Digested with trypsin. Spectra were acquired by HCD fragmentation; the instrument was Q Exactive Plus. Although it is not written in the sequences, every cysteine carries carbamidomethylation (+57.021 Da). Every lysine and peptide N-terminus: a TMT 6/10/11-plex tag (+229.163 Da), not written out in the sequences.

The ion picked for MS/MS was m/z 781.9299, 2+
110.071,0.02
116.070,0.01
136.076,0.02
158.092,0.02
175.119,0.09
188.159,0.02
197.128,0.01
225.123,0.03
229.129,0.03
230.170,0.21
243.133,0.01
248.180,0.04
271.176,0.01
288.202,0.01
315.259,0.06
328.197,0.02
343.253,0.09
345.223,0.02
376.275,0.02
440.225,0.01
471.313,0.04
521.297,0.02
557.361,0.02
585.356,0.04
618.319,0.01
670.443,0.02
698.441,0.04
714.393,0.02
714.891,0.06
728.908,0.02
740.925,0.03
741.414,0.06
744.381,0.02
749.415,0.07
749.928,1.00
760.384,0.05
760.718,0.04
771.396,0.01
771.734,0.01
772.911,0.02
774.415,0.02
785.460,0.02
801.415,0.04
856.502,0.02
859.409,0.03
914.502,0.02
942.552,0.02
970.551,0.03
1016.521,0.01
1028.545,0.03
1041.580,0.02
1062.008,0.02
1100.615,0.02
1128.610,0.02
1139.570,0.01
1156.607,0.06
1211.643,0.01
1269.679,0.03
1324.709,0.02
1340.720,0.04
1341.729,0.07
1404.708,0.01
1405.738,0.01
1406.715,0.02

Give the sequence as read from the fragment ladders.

The neutral mass is 1561.845 Da for the 2+ precursor at m/z 781.9299.

b ions, from the N-terminus, starting at a proton (1.007):
b1 343.253: +342.246 = L/I with the terminal +229.16
b2 471.313: +128.060 = Q
b3 585.356: +114.043 = N
b4 698.441: +113.085 = L/I
b5 785.460: +87.019 = S
b6 856.502: +71.042 = A
b7 970.551: +114.049 = N
b8 1041.580: +71.029 = A
b9 1128.610: +87.030 = S
The last b ion falls 416.23 short of MH+ minus water, which corresponds to a stretch that the mass alone does not identify

What the steps support is LQNLSANAS{416.23}; they leave the rest open. L is written for L/I.

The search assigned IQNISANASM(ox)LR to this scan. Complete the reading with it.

Gap 416.23 -> M(ox)LR (416.221)
Calculated mass 1561.845 Da; observed 1561.845 Da.

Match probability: 99%
Ions assigned: y1-NH3 158.09, y1 175.12, cleaved tag 230.17, y2-NH3 271.18, y2 288.20, a1 315.26, b1 343.25, b2 471.31, a3 557.36, b3 585.36, a4 670.44, b4 698.44, precursor-CH4SO 2+ 749.93, y7-H2O 760.38, precursor-H2O 2+ 772.91, b5 785.46, y8-CH4SO 801.42, b6 856.50, y9-CH4SO 914.50, a7 942.55, b7 970.55, y10-CH4SO 1028.55, b8 1041.58, b9 1128.61, y11-CH4SO 1156.61